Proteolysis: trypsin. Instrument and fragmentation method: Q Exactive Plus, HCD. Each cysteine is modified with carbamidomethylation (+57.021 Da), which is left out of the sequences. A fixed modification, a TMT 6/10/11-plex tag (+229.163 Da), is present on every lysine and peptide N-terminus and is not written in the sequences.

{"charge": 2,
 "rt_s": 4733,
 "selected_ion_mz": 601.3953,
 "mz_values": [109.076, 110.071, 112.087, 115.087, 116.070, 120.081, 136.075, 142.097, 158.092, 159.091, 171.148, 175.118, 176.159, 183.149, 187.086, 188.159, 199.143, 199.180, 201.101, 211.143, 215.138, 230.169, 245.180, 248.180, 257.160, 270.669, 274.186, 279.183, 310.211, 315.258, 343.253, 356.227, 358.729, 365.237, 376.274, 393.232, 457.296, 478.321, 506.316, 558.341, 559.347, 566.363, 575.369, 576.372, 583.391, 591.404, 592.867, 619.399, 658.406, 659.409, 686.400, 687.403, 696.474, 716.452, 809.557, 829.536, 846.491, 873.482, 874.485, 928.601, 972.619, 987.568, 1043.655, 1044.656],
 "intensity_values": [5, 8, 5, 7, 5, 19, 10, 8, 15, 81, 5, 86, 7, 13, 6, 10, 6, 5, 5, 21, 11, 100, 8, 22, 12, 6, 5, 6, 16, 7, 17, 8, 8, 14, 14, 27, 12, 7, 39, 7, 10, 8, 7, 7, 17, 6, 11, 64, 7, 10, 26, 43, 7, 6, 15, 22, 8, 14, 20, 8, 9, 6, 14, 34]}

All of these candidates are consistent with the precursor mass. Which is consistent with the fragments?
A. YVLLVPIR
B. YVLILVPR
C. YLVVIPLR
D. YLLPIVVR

Answer: D, YLLPIVVR. Matched b and y ions by option: 3 for A, 3 for B, 5 for C and 11 for D.

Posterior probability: 99%
Annotated peaks: immonium R-NH3 at 112.087 | immonium Y at 136.075 | y1-NH3 at 158.092 | y1 at 175.118 | whole tag at 230.169 | y2-NH3 at 257.160 | y2 at 274.186 | PIV internal at 310.211 | y3-NH3 at 356.227 | a1 at 365.237 | b1 at 393.232 | a2 at 478.321 | b2 at 506.316 | y5-NH3 at 566.363 | y5 at 583.391 | a3 at 591.404 | b3 at 619.399 | y6 at 696.474 | b4 at 716.452 | y7 at 809.557 | b5 at 829.536 | b6 at 928.601